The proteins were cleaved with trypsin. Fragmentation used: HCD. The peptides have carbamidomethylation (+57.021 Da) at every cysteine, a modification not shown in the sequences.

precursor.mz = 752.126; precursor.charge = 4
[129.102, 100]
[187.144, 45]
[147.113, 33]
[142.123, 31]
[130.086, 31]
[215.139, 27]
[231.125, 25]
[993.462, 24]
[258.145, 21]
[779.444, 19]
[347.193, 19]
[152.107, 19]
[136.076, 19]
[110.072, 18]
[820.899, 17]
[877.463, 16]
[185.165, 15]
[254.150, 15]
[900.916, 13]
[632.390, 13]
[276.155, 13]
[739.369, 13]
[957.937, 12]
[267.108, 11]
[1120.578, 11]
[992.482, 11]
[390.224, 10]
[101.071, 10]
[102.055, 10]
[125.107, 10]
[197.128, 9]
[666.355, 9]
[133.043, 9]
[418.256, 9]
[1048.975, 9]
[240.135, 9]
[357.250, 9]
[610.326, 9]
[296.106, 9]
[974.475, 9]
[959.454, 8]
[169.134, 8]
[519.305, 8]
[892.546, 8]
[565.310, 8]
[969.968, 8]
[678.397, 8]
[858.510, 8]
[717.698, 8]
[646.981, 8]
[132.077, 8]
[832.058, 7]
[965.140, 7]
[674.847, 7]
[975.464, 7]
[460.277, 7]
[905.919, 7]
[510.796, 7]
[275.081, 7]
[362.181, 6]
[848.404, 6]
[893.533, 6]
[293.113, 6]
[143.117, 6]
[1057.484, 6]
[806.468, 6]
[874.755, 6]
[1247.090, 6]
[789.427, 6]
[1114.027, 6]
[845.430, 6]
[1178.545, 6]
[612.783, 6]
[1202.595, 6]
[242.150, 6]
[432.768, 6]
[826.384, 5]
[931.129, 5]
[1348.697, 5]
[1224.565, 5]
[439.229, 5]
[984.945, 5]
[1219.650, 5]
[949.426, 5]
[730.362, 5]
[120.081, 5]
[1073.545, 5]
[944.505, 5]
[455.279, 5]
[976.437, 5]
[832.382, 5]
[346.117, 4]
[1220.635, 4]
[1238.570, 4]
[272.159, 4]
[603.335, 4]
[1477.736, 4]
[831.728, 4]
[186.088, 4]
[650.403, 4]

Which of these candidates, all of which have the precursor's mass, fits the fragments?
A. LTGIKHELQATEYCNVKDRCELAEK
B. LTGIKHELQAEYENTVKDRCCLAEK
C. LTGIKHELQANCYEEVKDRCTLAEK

C, which is LTGIKHELQANCYEEVKDRCTLAEK.

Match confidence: very high, 99%
What each peak is: Q immonium = 101.071, E immonium = 102.055, H immonium = 110.072, y1-H2O = 129.102, y1-NH3 = 130.086, C(cam) immonium = 133.043, Y immonium = 136.076, y1 = 147.113, int AN = 186.088, a2 = 187.144, b2-H2O = 197.128, b2 = 215.139, int LQ = 242.150, b3-H2O = 254.150, y2-H2O = 258.145, int HE = 267.108, b3 = 272.159, int NC = 275.081, y2 = 276.155, int YE = 293.113, int ANC = 346.117, y3 = 347.193, b7^2+ = 390.224, y7^2+ = 439.229, y4 = 460.277, b9^2+ = 510.796, b11^2+ = 603.335, y10^2+ = 610.326, b6-H2O = 632.390, b6 = 650.403, y11^2+ = 674.847, y12-H2O^2+ = 730.362, y12^2+ = 739.369, b7 = 779.444, y13^2+ = 820.899, y20^3+ = 831.728, y20^3+ 13C = 832.058, y7 = 877.463, y14^2+ = 900.916, y23^3+ = 931.129, y15-NH3^2+ = 949.426, y15^2+ = 957.937, y8-H2O = 974.475, y8-NH3 = 975.464, y16-NH3^2+ = 984.945, y8 = 992.482, y16^2+ = 993.462, y17-NH3^2+ = 1048.975, y17^2+ = 1057.484, y18^2+ = 1114.027, y9 = 1120.578, y19^2+ = 1178.545, y10 = 1219.650, y20-NH3^2+ = 1238.570, y11 = 1348.697, y12 = 1477.736